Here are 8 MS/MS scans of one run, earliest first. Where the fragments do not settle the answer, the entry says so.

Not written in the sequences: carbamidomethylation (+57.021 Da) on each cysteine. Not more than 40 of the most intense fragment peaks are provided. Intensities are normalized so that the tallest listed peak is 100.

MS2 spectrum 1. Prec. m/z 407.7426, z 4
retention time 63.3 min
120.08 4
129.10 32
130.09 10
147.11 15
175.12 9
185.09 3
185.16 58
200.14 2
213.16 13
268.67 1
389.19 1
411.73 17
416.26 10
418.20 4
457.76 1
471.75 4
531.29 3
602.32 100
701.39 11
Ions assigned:
m/z 175.12: y1 +R
m/z 418.20: y3 +QD
m/z 531.29: y4 +L
m/z 200.14: b2 +KA
Top candidate: KASLLNKLDILQDR isolated at M+1, probability 0.80 or another sequence or form, probability 0.20

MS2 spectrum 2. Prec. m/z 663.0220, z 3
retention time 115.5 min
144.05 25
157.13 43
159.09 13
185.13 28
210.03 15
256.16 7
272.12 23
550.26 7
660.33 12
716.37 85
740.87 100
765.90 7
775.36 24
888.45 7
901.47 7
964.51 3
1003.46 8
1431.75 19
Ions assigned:
m/z 964.51: y9
m/z 1431.75: y14
m/z 716.37: y14²⁺
m/z 765.90: y15²⁺ +V
m/z 901.47: y18²⁺ +AAE
m/z 185.13: b2 +AI
m/z 256.16: b3 +A
m/z 157.13: a2
m/z 272.12: internal AAE
Top candidate: AIAAEVPGAEISSTGRLESK isolated at M+1, probability 0.90
PTMs: none
Molecular formula: C84H144N24O31
Calculated monoisotopic mass: 1985.0429 Da
Protein: Uncharacterized protein (PP_0021, Q88RV8)
Protein positions: 193-212

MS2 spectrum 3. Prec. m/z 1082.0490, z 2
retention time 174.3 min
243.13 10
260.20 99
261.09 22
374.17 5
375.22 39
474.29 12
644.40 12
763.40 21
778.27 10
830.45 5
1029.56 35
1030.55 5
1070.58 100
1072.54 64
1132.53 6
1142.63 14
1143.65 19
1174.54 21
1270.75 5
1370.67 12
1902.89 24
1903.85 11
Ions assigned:
m/z 260.20: y2 +LK
m/z 375.22: y3 +D
m/z 474.29: y4 +V
m/z 644.40: y6 +GL
m/z 1029.56: y9 +EQQ
m/z 1142.63: y10 +I
m/z 1270.75: y11 +K
m/z 261.09: b2 +EM
m/z 374.17: b3 +L
m/z 778.27: b6 +ECD
m/z 1132.53: b9 +LKI
m/z 1072.54: precursor-NH3²⁺
m/z 243.13: internal LE
Top candidate: EMLECDLKIEQQGLVDLK isolated at M+2, probability 0.99
PTMs: only the fixed ones
Molecular formula: C92H157N23O32S2
Calculated monoisotopic mass: 2160.0806 Da
Protein: Bacterioferritin (bfr-II, Q88NX1)
Protein positions: 85-102

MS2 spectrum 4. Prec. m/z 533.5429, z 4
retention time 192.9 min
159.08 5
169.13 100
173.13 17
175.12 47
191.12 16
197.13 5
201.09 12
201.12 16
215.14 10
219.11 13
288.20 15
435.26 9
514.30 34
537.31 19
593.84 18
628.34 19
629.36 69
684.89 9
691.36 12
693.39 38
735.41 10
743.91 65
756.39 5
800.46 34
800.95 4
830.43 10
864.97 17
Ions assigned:
m/z 175.12: y1 +R
m/z 537.31: y8²⁺
m/z 593.84: y9²⁺ +L
m/z 629.36: y10²⁺ +A
m/z 693.39: y11²⁺ +Q
m/z 743.91: y12²⁺ +T
m/z 800.46: y13²⁺ +L
m/z 864.97: y14²⁺ +E
m/z 201.12: b2 +LS
m/z 684.89: y11-NH3²⁺
m/z 173.13: a2
m/z 159.08: internal SA
m/z 197.13: internal LT-H2O
m/z 201.09: internal AE
m/z 215.14: internal LT
Top candidate: LSAEELTQALNEVRPFRR isolated at M+2, probability 0.99
PTMs: none
Molecular formula: C92H153N29O29
Calculated monoisotopic mass: 2128.1389 Da
Protein: tRNA/tmRNA (uracil-C(5))-methyltransferase (trmA, Q88E14)
Protein positions: 260-277

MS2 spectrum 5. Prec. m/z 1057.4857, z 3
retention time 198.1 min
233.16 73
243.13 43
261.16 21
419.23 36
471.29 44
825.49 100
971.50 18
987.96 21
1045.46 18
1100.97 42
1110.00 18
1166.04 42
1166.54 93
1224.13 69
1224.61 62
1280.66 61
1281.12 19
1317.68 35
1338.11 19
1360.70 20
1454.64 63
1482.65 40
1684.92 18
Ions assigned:
m/z 971.50: y10
m/z 987.96: y19²⁺
m/z 1045.46: y20²⁺ +D
m/z 1110.00: y21²⁺ +Q(deam)
m/z 1166.54: y22²⁺ +L
m/z 1338.11: y25²⁺ +DDL
m/z 261.16: b2 +LF
m/z 1100.97: y21-H2O²⁺
m/z 233.16: a2
Top candidate: LFSFDDLLQ(deam)DGEHEGLHEDGASGQVEPAR isolated at M+1, probability 0.45 or LFSFDDLLQDGEHEGLHEDGASGQVEPAR isolated at M+2, probability 0.40
Protein: RNA polymerase sigma factor FliA (fliA, Q88EW1)
Protein positions: 147-175

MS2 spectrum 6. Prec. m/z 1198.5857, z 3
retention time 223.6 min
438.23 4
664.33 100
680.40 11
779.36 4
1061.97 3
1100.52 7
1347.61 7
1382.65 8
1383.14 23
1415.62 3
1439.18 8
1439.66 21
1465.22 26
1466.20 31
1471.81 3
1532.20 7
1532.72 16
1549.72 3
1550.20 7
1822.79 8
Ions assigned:
m/z 438.23: y4
m/z 664.33: y6 +PE
m/z 779.36: y7 +D
m/z 1100.52: y10 +HAL
m/z 1415.62: y13 +DAE
m/z 1382.65: y26²⁺
m/z 1439.18: y27²⁺ +I
m/z 1532.20: y29²⁺ +SV
m/z 1471.81: b14
m/z 1465.22: b28²⁺
Top candidate: TTLTLSVIAEAQKN(deam)GATCAFVDAEHALDPEYAGK isolated at M+1, probability 0.85 or another sequence or form, probability 0.15
PTMs: deamidation on N14
Molecular formula: C156H246N40O55S
Calculated monoisotopic mass: 3591.7403 Da
Protein: Protein RecA (recA, Q88ME4)
Protein positions: 72-105

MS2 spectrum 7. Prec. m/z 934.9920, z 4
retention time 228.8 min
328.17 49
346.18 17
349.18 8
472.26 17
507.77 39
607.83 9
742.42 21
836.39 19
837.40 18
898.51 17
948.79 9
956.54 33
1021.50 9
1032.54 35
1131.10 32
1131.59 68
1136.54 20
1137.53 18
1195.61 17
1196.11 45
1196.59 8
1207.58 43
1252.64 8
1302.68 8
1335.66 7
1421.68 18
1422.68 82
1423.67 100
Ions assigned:
m/z 742.42: y6
m/z 956.54: y8 +TL
m/z 1131.10: y21²⁺
m/z 1195.61: y22²⁺ +E
m/z 1302.68: y24²⁺ +TL
m/z 1032.54: b9
m/z 1131.59: b10 +V
m/z 472.26: b8-H2O²⁺
m/z 507.77: b9-H2O²⁺
m/z 607.83: b11-H2O²⁺
m/z 1196.11: y22²⁺ iso1
Top candidate: RYAELNLTAVTLEGDAVLHTGFGNHVTLPIEVER isolated at M+2, probability 0.60 or another sequence or form, probability 0.40

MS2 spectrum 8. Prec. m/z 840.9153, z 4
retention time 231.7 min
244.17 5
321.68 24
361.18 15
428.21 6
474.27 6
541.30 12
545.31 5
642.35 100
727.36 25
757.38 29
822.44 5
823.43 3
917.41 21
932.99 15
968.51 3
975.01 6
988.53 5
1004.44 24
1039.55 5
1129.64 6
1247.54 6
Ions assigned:
m/z 361.18: y3 +ADR
m/z 474.27: y4 +L
m/z 545.31: y5 +A
m/z 642.35: y6 +P
m/z 321.68: y6²⁺
m/z 757.38: y7 +D
m/z 917.41: y8 +C
m/z 1004.44: y9 +S
m/z 1247.54: y12 +N(deam)GA
m/z 932.99: b17²⁺
m/z 975.01: b18-NH3²⁺
Top candidate: SLIPHLFDGKLPDFNLGTFN(deam)GASCDPALADR isolated at M+1, probability 0.85 or another sequence or form, probability 0.15
PTMs: deamidation on N20
Molecular formula: C150H227N39O47S
Calculated monoisotopic mass: 3358.6292 Da
Protein: N-formylglutamate deformylase (hutG, Q88D00)
Protein positions: 152-182

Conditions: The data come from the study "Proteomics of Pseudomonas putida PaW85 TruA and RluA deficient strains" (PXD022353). Sample organism: Pseudomonas putida KT2440. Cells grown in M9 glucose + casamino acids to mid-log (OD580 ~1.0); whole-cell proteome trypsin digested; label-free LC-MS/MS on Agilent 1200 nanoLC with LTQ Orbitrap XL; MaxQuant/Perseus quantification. Sample details: strain: PaW85 (KT2440 isogenic); material: whole cells; genotype: truA deletion; medium: M9 glucose + casamino acids; time: mid-log phase. The peptides result from digestion with trypsin. Note that the instrument was LTQ Orbitrap XL.